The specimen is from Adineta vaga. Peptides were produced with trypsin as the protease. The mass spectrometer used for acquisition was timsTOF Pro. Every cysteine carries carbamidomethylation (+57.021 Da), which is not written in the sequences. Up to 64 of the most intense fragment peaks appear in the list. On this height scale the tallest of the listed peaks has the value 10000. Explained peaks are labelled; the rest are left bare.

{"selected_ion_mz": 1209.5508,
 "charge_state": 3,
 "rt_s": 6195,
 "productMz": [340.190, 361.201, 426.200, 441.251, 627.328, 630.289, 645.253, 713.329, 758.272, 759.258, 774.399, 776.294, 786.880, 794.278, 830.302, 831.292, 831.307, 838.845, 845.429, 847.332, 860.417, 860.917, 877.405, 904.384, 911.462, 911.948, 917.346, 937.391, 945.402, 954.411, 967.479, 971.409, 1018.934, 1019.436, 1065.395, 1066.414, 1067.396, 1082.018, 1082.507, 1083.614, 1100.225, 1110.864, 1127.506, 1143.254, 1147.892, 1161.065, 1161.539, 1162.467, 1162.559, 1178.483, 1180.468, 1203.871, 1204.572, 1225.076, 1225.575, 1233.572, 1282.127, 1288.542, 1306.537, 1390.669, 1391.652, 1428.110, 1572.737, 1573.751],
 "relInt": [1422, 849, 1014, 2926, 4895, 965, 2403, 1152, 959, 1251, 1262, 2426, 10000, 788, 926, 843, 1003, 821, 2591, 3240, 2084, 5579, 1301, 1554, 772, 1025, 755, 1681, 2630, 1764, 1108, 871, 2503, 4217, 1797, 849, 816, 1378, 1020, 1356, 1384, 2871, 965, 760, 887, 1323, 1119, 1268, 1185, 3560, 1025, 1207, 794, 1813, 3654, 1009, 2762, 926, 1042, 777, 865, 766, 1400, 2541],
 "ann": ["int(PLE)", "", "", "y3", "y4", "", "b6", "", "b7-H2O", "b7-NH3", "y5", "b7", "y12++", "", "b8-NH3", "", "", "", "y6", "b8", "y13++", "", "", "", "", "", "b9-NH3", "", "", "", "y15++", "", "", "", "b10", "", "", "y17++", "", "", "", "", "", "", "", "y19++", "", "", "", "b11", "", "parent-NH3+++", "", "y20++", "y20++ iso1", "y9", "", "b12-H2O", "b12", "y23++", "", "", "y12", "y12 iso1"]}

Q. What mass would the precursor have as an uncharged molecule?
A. The calculation (m/z − 1.00728) × 3 returns 3625.631 Da.

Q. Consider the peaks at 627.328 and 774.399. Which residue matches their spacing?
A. The spacing of 147.071 matches phenylalanine (F), whose residue mass is 147.068.

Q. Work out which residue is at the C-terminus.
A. It is lysine (K).

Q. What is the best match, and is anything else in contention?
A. ENSANEMASMIQSANDLTFPLEDSWAFWFFK
Match probability: 99%

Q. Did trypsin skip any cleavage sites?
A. None were missed.